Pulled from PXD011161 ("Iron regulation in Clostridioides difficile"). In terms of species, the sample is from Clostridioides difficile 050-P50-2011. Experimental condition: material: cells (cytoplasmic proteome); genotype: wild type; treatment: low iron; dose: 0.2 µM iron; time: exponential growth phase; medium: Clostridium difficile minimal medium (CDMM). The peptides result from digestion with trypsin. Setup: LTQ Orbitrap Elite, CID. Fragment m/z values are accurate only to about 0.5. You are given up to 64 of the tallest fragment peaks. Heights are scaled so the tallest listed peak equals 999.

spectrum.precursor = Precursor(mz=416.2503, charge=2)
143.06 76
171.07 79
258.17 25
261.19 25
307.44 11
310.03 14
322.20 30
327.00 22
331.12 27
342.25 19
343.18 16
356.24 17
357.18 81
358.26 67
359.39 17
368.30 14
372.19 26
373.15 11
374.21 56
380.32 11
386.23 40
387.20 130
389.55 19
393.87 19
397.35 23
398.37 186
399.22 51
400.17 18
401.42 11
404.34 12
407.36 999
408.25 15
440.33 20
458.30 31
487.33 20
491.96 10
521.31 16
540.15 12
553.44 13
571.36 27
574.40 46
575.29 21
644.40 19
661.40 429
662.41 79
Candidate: GLSSLLNK
Conf.: 99%
Mods: none; Chemical formula: C36H66N10O12; Precursor error: -0.1 ppm; Cleavages seen: 5 of 7; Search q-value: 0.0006; Protein: Cd(2+)-exporting ATPase (copA_2, A0AB74R8D6); Taxon: Clostridioides difficile; Neutral mass: 830.486 Da; Residues whose order the peaks leave open: G1-L2, N7-K8
Assigned peaks:
  261.19 y2
  374.21 y3
  487.33 y4
  574.40 y5
  661.40 y6
  171.07 b2
  258.17 b3
  458.30 b5
  571.36 b6
  357.18 y3-NH3
  143.06 a2
  407.36 prec-H2O++
  575.29 y5 iso1
  662.41 y6 iso1